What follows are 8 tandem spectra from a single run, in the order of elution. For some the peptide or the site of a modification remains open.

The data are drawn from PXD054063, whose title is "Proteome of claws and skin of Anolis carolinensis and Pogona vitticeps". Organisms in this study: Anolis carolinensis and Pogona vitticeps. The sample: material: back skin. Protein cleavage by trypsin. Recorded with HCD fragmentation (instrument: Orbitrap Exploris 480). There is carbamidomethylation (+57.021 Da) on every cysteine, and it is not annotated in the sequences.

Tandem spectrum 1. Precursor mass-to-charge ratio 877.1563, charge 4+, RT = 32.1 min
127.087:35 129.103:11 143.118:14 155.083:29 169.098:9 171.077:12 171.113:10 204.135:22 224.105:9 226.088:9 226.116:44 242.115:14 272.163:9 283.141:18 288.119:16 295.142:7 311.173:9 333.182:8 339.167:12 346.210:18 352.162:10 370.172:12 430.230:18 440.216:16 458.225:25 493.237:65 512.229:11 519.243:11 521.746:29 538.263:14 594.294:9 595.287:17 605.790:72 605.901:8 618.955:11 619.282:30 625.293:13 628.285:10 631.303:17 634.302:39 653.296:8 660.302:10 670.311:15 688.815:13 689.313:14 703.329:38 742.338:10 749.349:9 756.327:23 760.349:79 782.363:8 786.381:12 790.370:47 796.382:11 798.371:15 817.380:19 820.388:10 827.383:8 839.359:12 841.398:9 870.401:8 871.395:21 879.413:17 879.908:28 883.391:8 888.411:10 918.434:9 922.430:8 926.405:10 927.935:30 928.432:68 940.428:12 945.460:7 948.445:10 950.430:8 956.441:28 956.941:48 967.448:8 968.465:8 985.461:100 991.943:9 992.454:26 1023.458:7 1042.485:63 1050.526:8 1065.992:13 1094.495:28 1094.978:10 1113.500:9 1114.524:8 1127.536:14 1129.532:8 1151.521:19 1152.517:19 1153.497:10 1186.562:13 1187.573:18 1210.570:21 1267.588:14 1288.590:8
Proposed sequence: GAP[Oxidation]GDRGEP[Oxidation]GPAGPAGFAGPP[Oxidation]GTDGQP[Oxidation]GAKGEP[Oxidation]GDAGAK
Assignment confidence: 0.35
Competing matches: other, 0.65
Assignments:
y4: 346.210
y7: 631.303
y8: 760.349
y9: 817.380
y10: 945.460
y13: 1186.562
y19^2: 879.413
y20^2: 927.935
y20^3: 618.955
y21^2: 956.441
y22^2: 991.943
y25^2: 1129.532
b3: 242.115
b8: 756.327
b10: 926.405
b11: 1023.458
b11^2: 512.229
b12: 1094.495
b13: 1151.521
b15^2: 660.302
b16^2: 688.815
y1-H2O: 129.103
y8-H2O: 742.338
y10-NH3: 928.432
y19-H2O^2: 870.401
b3-H2O: 224.105
b21-H2O^2: 922.430
internal GPAG: 283.141
internal P[Oxidation]GPA: 339.167
internal QP[Oxidation]GA: 370.172
b16^2 13C: 689.313
y19^2 13C: 879.908
y21^2 13C: 956.941
b13 13C: 1152.517
y13 13C: 1187.573

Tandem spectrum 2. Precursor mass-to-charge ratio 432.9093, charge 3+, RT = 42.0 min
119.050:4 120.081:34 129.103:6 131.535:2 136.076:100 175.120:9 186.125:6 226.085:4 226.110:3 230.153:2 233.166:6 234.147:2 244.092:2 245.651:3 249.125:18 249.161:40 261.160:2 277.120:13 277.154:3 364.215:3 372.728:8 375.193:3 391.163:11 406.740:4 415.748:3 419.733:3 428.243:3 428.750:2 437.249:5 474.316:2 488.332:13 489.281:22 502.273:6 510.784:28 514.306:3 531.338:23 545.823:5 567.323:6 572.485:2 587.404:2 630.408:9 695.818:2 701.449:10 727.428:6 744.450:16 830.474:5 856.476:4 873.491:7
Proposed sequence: YIFENVGK[Carbamyl]KR
Assignment confidence: 0.55
Competing matches: YIFENVGKK[Carbamyl]R, 0.35
Assignments under the best match:
y1: 175.120
y3: 474.316
y4: 531.338
y5: 630.408
y6: 744.450
y6^2: 372.728
y7: 873.491
y7^2: 437.249
y8^2: 510.784
y9^2: 567.323
b2: 277.154
y4-NH3: 514.306
y6-NH3: 727.428
y6-NH3^2: 364.215
y7-H2O^2: 428.243
y8-NH3^2: 502.273
a2: 249.161
internal IF-CO: 233.166
internal EN: 244.092
internal FE-CO: 249.125
internal IF: 261.160
internal FE: 277.120
internal FEN: 391.163
Imm-F: 120.081
Imm-Y: 136.076

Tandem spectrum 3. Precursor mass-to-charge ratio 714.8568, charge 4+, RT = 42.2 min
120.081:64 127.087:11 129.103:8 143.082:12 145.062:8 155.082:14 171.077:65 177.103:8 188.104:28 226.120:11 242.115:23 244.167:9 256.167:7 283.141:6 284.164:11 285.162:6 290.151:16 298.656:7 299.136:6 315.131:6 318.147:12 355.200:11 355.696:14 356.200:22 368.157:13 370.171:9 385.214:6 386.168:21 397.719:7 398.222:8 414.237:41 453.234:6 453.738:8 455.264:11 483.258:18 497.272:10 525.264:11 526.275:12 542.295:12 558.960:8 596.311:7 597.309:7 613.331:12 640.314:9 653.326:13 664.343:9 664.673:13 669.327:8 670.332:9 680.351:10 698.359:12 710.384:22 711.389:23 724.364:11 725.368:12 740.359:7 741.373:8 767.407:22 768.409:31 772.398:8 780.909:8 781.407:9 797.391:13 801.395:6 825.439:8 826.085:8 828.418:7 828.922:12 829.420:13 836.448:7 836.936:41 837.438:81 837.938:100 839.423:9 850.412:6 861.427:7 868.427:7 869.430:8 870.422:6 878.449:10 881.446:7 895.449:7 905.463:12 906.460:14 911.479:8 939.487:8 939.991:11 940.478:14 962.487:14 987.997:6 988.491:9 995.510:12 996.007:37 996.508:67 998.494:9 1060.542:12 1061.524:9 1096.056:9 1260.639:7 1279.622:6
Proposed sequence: GSP[Oxidation]GAP[Oxidation]GIAGAP[Oxidation]GFP[Oxidation]GARGPAGPQGPAGAP[Oxidation]GPK
Assignment confidence: 0.35
Competing matches: other, 0.65
Assignments:
y2: 244.167
y4: 414.237
y6: 542.295
y7: 613.331
y8: 710.384
y8^2: 355.696
y9: 767.407
y12^2: 525.264
y19^2: 836.448
b2: 145.062
b4: 315.131
b5: 386.168
b8: 669.327
b9: 740.359
b10: 797.391
b11: 868.427
y1-H2O: 129.103
y3-NH3: 284.164
y7-NH3: 596.311
y7-NH3^2: 298.656
y10-NH3: 878.449
b5-H2O: 368.157
b11-H2O: 850.412
internal GPA: 226.120
internal P[Oxidation]GA: 242.115
internal GPQ: 283.141
internal GAP[Oxidation]G: 299.136
internal P[Oxidation]GF: 318.147
internal AP[Oxidation]GI: 355.200
internal P[Oxidation]GIAGA: 483.258
Imm-F: 120.081

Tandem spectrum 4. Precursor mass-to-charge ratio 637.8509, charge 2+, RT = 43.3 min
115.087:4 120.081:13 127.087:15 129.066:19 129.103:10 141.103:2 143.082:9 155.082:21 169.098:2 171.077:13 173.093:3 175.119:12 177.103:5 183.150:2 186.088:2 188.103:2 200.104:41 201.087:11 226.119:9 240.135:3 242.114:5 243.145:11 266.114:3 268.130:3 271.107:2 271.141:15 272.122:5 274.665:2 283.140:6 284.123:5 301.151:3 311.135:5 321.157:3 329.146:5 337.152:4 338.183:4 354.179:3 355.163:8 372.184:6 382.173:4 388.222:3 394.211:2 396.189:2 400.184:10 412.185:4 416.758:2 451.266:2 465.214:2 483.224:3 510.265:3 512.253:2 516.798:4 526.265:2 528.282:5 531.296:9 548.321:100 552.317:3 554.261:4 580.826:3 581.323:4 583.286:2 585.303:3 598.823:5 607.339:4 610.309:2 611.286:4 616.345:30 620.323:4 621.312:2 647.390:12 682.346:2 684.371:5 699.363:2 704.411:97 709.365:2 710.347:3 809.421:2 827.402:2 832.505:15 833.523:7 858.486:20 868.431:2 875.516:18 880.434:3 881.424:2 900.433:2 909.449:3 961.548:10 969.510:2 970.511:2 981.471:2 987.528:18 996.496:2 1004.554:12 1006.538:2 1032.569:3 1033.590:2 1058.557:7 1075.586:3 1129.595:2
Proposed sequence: AGAAEK[Carbamyl]GVPLYR
Assignment confidence: 0.90
Mods: carbamylation on K6 | Residues the ladder does not order: A1-G2
Assignments:
y1: 175.119
y2: 338.183
y3: 451.266
y4: 548.321
y5: 647.390
y6: 704.411
y7: 875.516
y8: 1004.554
y9: 1075.586
b2: 129.066
b3: 200.104
b4: 271.141
b5: 400.184
y2-NH3: 321.157
y4-NH3: 531.296
y7-NH3: 858.486
y8-NH3: 987.528
y9-NH3: 1058.557
y10-NH3: 1129.595
b5-H2O: 382.173
b6-NH3: 554.261
b7-NH3: 611.286
b8-H2O: 709.365
b8-NH3: 710.347
a4: 243.145
internal AA-CO: 115.087
internal AA: 143.082
internal AE-CO: 173.093
internal AE: 201.087
internal EK[Carbamyl]-H2O: 283.140
internal EK[Carbamyl]: 301.151
internal GAAE: 329.146

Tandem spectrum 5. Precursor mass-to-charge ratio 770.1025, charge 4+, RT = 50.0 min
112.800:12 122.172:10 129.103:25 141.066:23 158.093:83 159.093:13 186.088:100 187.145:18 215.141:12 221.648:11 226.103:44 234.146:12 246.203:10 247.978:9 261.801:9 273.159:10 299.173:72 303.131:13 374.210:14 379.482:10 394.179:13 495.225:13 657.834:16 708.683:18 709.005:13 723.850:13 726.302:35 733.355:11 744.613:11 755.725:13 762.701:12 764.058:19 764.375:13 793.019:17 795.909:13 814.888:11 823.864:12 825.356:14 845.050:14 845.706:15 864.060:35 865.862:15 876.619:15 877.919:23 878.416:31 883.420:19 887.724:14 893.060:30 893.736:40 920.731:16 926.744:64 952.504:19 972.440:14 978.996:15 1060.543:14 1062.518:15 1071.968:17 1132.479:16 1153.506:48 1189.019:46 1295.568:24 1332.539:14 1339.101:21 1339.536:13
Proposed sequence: NAITSGGVAYQERPYHAECFVCATCSK via the M+1 peak
Assignment confidence: 0.99
Mods: only the fixed ones | Residues the ladder does not order: N1-A2, G7-V8, E12-H16, A17-E18, C22-A23, S26-K27
Assignments:
y2: 234.146
y3: 394.179
y4: 495.225
y6: 726.302
y7: 825.356
y8: 972.440
y9: 1132.479
y11: 1332.539
y17^2: 1071.968
y18^2: 1153.506
y19^2: 1189.019
y19^3: 793.019
y21^3: 845.050
y22^2: 1295.568
y22^3: 864.060
y23^2: 1339.101
y23^3: 893.060
y24^3: 926.744
b2: 186.088
b3: 299.173
b11: 1062.518
y1-H2O: 129.103
a2: 158.093
internal IT-CO: 187.145
internal IT: 215.141
internal TSGG: 303.131

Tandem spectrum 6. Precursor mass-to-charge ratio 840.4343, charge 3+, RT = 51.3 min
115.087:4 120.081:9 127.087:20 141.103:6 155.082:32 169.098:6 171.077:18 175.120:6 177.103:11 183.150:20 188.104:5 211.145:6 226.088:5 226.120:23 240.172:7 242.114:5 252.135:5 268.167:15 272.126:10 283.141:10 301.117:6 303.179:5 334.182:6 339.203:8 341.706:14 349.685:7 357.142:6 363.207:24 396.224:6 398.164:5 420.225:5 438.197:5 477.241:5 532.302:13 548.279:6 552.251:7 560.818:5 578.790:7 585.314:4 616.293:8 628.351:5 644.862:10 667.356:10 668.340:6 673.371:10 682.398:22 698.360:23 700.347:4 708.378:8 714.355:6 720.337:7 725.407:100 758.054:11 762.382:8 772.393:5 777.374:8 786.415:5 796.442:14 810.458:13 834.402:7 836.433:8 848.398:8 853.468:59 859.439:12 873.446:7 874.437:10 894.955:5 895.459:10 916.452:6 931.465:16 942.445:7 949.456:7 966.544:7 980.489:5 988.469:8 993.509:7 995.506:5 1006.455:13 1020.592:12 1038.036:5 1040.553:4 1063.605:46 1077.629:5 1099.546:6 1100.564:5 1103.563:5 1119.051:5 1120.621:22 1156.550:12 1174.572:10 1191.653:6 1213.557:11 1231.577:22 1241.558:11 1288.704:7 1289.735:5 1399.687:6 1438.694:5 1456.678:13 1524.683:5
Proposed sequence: GDAGPPGPAGATGPAGPAGPIGAPGPK[Carbamyl]GAR
Assignment confidence: 0.90
Mods: carbamylation on K27 | Residues the ladder does not order: G1-G4, P6-G7, P8-A9, G10-A11, P14-A15, G25-K27, G28-A29
Assignments:
y1: 175.120
y3: 303.179
y6: 628.351
y7: 725.407
y7^2: 363.207
y8: 796.442
y9: 853.468
y10: 966.544
y11: 1063.605
y11^2: 532.302
y12: 1120.621
y12^2: 560.818
y13: 1191.653
y14: 1288.704
y14^2: 644.862
y15^2: 673.371
b4: 301.117
b5: 398.164
b7: 552.251
b9: 720.337
b11: 848.398
b12: 949.456
b13: 1006.455
b15: 1174.572
b16: 1231.577
b18: 1399.687
b19: 1456.678
y7-NH3: 708.378
y9-NH3: 836.433
b15-H2O: 1156.550
b16-H2O: 1213.557
b19-H2O: 1438.694
b27-NH3^2: 1100.564
internal GP-CO: 127.087
internal PA-CO: 141.103
internal GP: 155.082
internal PA: 169.098
internal PI-CO: 183.150
internal PI: 211.145
internal AGP: 226.120
internal GPP: 252.135
internal GPI: 268.167
internal GPAG: 283.141
internal AGPI: 339.203
internal PPGPA: 420.225

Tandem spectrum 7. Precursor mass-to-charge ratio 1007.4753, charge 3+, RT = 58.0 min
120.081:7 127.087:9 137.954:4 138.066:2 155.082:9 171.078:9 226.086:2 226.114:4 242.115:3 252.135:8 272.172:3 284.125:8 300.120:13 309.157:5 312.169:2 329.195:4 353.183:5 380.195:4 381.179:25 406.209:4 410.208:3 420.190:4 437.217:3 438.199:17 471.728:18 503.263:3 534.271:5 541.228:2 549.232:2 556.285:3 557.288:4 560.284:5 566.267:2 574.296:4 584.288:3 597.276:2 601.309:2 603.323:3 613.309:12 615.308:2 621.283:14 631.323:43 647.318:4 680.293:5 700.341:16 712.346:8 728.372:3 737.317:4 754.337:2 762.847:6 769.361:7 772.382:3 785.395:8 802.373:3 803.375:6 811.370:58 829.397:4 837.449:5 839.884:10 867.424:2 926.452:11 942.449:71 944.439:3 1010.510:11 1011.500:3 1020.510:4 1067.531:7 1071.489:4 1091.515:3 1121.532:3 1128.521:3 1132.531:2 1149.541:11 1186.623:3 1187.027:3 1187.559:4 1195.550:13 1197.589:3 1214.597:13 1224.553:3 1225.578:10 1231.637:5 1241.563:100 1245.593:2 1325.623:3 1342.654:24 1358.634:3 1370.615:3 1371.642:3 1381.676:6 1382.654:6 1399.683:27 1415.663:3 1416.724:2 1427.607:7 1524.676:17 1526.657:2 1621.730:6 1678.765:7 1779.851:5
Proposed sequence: GPPGPPGAPGPQGFQGPPGEP[Oxidation]GEP[Oxidation]GASGPMGPR
Assignment confidence: 0.90
Mods: oxidation on P21 and oxidation on P24 | Residues the ladder does not order: G1-P2, P11-Q12, P18-G19, A26-G28, P29-M30, P32-R33
Assignments:
y2: 272.172
y3: 329.195
y5: 557.288
y8: 772.382
y9: 829.397
y10: 942.449
y10^2: 471.728
y11: 1071.489
y12: 1128.521
y13: 1241.563
y13^2: 621.283
y14: 1370.615
y16: 1524.676
y16^2: 762.847
y17: 1621.730
y17^2: 811.370
y18: 1678.765
y18^2: 839.884
y25^2: 1195.550
b2: 155.082
b3: 252.135
b4: 309.157
b5: 406.209
b6: 503.263
b7: 560.284
b8: 631.323
b9: 728.372
b10: 785.395
b12: 1010.510
b13: 1067.531
b14: 1214.597
b15: 1342.654
b16: 1399.683
b20: 1779.851
y3-NH3: 312.169
y6-NH3: 597.276
y16-NH3^2: 754.337
y17-H2O^2: 802.373
y25-NH3^2: 1187.027
b8-H2O: 613.309
b15-NH3: 1325.623
b16-H2O: 1381.676
b16-NH3: 1382.654
a2: 127.087
a8: 603.323
internal P[Oxidation]G: 171.078
internal P[Oxidation]GA: 242.115
internal PGE: 284.125
internal GEP[Oxidation]: 300.120
internal PGPQ: 380.195
internal PPGE: 381.179
internal PGPQG: 437.217
internal P[Oxidation]GEP[Oxidation]GA: 541.228
internal PGPQGF: 584.288
Imm-F: 120.081

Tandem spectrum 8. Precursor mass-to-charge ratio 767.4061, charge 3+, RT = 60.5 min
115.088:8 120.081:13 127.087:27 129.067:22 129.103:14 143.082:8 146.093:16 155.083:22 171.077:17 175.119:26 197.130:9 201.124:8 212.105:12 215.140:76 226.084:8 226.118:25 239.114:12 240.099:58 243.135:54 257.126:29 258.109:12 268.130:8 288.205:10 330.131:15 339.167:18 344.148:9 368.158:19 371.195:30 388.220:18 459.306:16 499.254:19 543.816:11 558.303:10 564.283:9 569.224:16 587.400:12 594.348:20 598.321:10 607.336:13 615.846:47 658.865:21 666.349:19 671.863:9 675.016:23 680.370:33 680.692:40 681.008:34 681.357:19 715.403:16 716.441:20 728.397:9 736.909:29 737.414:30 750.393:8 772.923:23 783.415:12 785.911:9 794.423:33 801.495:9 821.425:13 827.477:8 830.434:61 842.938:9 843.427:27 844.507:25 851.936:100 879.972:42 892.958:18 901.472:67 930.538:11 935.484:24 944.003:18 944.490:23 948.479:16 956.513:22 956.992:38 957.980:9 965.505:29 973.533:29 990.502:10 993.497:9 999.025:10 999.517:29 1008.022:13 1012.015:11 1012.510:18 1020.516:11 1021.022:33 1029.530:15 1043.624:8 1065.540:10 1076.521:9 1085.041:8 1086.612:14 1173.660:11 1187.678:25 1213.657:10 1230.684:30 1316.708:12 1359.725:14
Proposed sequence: LEQQVDDLEGSLEQEKK[Carbamyl]IR
Assignment confidence: 0.45
Competing matches: LEQQVDDLEGSLEQEKK[Carbamyl]LR, 0.45; other, 0.10
Assignments under the best match:
y1: 175.119
y2: 288.205
y3: 459.306
y4: 587.400
y5: 716.441
y6: 844.507
y7: 973.533
y8^2: 543.816
y9: 1173.660
y10: 1230.684
y10^2: 615.846
y11: 1359.725
y11^2: 680.370
y12^2: 736.909
y13^2: 794.423
y14^2: 851.936
y15^2: 901.472
y16^2: 965.505
y17^2: 1029.530
b2: 243.135
b3: 371.195
b4: 499.254
b5: 598.321
y6-NH3: 827.477
y7-NH3: 956.513
y10-NH3: 1213.657
y10-NH3^2: 607.336
y12-NH3^2: 728.397
y13-NH3^2: 785.911
y14-H2O^2: 842.938
y14-NH3^2: 843.427
y15-NH3^2: 892.958
y16-NH3^2: 956.992
y17-H2O^2: 1020.516
y17-NH3^2: 1021.022
y18-H2O^2: 1085.041
a2: 215.140
internal SL: 201.124
internal EQ-H2O: 240.099
internal QQ: 257.126
internal EQ: 258.109
internal VDD: 330.131
internal DDL: 344.148
y12^2 13C: 737.414